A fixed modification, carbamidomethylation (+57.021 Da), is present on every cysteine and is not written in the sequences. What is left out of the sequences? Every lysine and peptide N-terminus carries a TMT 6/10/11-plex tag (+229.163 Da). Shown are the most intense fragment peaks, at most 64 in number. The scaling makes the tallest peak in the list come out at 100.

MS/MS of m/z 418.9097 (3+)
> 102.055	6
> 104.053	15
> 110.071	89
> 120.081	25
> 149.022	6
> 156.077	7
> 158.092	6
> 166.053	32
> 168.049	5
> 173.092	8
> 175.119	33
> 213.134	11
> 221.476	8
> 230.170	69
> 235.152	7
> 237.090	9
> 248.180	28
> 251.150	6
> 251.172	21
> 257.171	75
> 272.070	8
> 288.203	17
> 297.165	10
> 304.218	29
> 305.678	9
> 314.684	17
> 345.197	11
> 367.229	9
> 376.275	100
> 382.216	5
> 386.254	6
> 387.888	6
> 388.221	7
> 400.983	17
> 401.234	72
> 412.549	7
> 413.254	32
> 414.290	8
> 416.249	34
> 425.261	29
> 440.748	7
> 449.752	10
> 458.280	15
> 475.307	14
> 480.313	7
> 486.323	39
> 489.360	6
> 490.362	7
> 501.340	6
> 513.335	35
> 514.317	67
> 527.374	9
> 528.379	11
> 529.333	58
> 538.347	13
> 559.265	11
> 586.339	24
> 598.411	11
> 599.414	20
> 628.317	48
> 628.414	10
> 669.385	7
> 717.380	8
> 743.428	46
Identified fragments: 104.05 Imm-M; 110.07 Imm-H; 158.09 y1-NH3; 175.12 y1; 213.13 y3++; 230.17 whole tag; 288.20 y2; 345.20 b1; 425.26 y3; 458.28 b2; 538.35 y4; 586.34 b3; 669.39 y5; 717.38 b4
Proposed peptide: DLQMIHLR, 0.90
Modified residues: only the fixed ones | Molecular formula: C52[13C]4H96N15[15N]O14S | Precursor mass error: -3.5 ppm | Share of listed intensity explained: 25% | Bond coverage: 7 of 7 | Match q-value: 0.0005 | Species: Oceanidesulfovibrio marinus | Precursor neutral mass: 1253.707 Da

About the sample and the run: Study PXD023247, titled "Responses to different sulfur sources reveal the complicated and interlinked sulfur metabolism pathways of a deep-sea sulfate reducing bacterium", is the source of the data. Organism of origin: Oceanidesulfovibrio marinus. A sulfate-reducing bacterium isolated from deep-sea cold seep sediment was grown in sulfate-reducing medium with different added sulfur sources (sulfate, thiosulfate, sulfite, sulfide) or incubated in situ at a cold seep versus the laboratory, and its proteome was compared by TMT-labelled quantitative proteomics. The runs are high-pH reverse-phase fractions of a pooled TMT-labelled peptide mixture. Recorded for this sample: run type: fraction series; strain: CS1; material: cells. Protein digestion was performed with trypsin. The mass spectrometer used was Q Exactive Plus, with HCD as the fragmentation method.